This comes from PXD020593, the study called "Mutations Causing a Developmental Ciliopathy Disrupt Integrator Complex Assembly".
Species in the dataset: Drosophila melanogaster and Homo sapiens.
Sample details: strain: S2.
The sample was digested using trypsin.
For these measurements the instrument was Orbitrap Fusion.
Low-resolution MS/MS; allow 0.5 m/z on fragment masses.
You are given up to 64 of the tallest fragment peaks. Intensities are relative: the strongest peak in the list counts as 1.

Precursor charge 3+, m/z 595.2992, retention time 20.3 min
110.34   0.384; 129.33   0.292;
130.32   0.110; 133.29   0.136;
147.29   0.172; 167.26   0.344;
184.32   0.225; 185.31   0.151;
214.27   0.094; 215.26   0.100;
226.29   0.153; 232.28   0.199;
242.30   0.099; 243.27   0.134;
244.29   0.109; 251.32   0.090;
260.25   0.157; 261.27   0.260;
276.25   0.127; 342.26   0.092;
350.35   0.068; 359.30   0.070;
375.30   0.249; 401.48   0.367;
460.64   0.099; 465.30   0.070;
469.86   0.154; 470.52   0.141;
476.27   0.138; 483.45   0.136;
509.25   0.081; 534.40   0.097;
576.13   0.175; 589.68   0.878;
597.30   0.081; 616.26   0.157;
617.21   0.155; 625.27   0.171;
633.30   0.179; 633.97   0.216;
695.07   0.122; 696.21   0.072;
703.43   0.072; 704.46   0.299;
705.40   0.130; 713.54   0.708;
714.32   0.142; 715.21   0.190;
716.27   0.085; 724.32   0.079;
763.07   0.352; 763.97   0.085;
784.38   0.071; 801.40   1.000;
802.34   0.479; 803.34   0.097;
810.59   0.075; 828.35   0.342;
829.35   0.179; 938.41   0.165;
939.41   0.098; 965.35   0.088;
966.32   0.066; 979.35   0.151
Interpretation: QMVC(cam)DVLHPGLSSVNK
Confidence in the match: 99%
Calculated monoisotopic mass: 1782.8757 Da; Share of listed intensity explained: 60%; Backbone bonds with an ion: 10 of 15; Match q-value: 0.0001; Taxon: Drosophila melanogaster; Residues the ladder does not order: Q1-M2, V6-L7, G10-L11, S12-V14
Fragment annotation:
110.34,imm. H
147.29,y1
243.27,y2-H2O or b2-NH3
260.25,b2
261.27,y2
342.26,y3-H2O or b3-NH3
359.30,b3
401.48,y8^2+
469.86,y9^2+
476.27,y13^3+
483.45,b8-H2O^2+
509.25,y14^3+
534.40,y5
576.13,y11^2+
589.68,prec-H2O^3+
616.26,b5-H2O
633.30,y12^2+
704.46,y7
705.40,y7 iso1
713.54,y13^2+
763.07,y14^2+
784.38,y8-NH3
801.40,y8
802.34,y8 iso1
810.59,b15-H2O^2+
828.35,y15^2+ or b7-H2O
938.41,y9
939.41,y9 iso1